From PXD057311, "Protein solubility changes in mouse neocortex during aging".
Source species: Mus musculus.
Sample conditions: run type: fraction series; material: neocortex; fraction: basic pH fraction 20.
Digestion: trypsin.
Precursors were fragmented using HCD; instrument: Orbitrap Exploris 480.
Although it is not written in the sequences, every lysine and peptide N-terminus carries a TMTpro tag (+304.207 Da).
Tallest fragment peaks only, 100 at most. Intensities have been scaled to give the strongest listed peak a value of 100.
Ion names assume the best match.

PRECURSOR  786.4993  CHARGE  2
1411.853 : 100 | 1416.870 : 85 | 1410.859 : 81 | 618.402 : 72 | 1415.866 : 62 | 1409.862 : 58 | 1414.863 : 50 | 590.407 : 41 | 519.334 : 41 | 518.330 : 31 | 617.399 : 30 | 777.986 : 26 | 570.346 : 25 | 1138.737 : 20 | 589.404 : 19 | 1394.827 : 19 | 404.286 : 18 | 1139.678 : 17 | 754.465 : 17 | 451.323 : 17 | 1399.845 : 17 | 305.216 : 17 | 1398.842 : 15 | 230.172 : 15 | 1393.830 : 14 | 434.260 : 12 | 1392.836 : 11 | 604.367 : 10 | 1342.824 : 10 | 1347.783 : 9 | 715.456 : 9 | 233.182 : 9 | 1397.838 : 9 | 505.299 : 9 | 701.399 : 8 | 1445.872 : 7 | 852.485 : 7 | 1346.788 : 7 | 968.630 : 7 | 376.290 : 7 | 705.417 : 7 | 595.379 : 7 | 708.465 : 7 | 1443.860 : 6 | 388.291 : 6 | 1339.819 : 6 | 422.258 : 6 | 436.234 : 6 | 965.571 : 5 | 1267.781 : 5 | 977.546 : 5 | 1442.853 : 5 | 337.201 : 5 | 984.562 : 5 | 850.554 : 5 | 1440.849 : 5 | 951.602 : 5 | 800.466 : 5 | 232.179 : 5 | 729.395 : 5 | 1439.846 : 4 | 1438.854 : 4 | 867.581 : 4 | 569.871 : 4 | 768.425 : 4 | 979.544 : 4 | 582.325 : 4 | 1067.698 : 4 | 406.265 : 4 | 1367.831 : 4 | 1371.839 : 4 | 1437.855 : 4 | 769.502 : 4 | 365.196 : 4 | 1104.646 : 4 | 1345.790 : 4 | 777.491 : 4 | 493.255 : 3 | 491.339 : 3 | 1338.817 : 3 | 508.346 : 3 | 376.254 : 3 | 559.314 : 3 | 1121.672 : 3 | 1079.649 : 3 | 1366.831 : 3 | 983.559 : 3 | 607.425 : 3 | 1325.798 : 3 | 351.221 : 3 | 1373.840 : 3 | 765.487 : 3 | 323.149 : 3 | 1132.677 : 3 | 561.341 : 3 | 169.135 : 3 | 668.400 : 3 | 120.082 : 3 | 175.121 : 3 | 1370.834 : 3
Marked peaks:
451.323 y1 +K
607.425 y2 +R
867.581 y4 +FL
968.630 y5 +T
1067.698 y6 +V
1138.737 y7 +A
569.871 y7++
434.260 b1 +E
505.299 b2 +A
604.367 b3 +V
705.417 b4 +T
852.485 b5 +F
965.571 b6 +L
1121.672 b7 +R
561.341 b7++
850.554 y4-NH3
951.602 y5-NH3
1104.646 b7-NH3
406.265 a1
777.491 precursor-H2O++
777.986 precursor-NH3++
120.082 Imm-F
305.216 tag ion
Leading candidate: EAVTFLRK [90%]
PTMs: only the fixed ones; Molecular formula: C60[13C]14H124N14[15N]4O18; Calculated mass: 1570.9692 Da; Precursor mass error: +9.4 ppm; Matched intensity: 14%; Bonds covered: 7 of 7; Protein match: Dihydrolipoyllysine-residue succinyltransferase component of 2-oxoglutarate dehydrogenase complex, mitochondrial (Dlst, Q9D2G2); Location: 432-439; Taxon: Mus musculus; Neutral mass: 1570.984 Da; Order not fixed by the main ion series: none